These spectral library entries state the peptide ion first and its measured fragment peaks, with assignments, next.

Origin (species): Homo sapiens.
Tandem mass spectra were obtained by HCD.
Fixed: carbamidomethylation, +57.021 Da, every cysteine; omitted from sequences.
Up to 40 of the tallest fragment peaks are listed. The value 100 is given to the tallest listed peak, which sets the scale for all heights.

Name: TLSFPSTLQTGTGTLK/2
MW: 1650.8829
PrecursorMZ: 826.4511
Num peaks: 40
101.071 11 imm Q
120.081 32 imm F
129.102 21 y1-H2O
130.086 16 y1-NH3
136.076 17
147.112 24 y1
157.098 9 internal PS-CO
175.119 10
183.148 10
185.092 10 internal PS
187.144 100 a2
207.113 26
215.139 83 b2
233.128 37
260.198 8 y2
261.123 19
268.129 13
284.160 82 b3-H2O
302.170 44 b3
390.165 28
403.233 11
431.228 12 b4-H2O
576.338 16 y6
602.333 26 y12^2
642.853 12
677.383 24 y7
788.413 13 y8-NH3
805.443 18 y8
918.526 18 y9
960.496 11
1019.564 10 y10
1042.583 9
1043.575 10
1106.592 15 y11
1107.610 13
1112.598 11
1185.642 12 y12-H2O
1203.656 88 y12
1437.751 11 y14
1438.763 13 y14 isotope
Confidence: 99%